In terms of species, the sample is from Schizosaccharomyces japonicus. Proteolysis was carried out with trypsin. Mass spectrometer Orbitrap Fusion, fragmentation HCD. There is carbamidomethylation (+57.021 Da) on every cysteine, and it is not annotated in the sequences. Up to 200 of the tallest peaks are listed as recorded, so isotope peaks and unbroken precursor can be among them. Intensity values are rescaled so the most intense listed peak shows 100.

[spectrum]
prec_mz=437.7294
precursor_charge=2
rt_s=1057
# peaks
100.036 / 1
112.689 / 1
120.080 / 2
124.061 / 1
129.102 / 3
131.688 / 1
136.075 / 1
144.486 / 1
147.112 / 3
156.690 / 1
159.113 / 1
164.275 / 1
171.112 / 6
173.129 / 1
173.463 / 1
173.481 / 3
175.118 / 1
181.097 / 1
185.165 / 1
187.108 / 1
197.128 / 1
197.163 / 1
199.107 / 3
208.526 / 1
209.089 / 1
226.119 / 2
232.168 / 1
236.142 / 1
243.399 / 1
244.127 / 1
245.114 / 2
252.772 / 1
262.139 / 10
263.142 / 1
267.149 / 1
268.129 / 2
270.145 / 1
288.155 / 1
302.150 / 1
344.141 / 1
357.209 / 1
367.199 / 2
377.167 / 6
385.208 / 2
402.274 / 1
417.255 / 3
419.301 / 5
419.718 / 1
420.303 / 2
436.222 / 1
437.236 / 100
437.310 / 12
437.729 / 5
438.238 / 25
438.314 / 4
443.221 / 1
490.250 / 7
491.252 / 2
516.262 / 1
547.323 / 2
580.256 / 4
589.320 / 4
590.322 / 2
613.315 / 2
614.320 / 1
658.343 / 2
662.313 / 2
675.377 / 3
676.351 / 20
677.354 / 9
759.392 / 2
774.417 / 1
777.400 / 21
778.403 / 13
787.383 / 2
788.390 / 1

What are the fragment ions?
m/z 147.112: y1
m/z 262.139: y2
m/z 377.167: y3
m/z 490.250: y4
m/z 589.320: y5
m/z 676.351: y6
m/z 777.400: y7
m/z 199.107: b2
m/z 385.208: b4
m/z 613.315: b6
m/z 129.102: y1-H2O
m/z 244.127: y2-H2O
m/z 245.114: y2-NH3
m/z 658.343: y6-H2O
m/z 759.392: y7-H2O
m/z 181.097: b2-H2O
m/z 268.129: b3-H2O
m/z 367.199: b4-H2O
m/z 171.112: a2
m/z 437.729: prec(2+)
m/z 159.113: internal-SV-CO
m/z 187.108: internal-SV
m/z 270.145: internal-TSV-H2O
m/z 288.155: internal-TSV
m/z 263.142: y2 13C
m/z 491.252: y4 13C
m/z 590.322: y5 13C
m/z 614.320: b6 13C
m/z 677.354: y6 13C
m/z 778.403: y7 13C

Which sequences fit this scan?
PTSVLDDK (99%)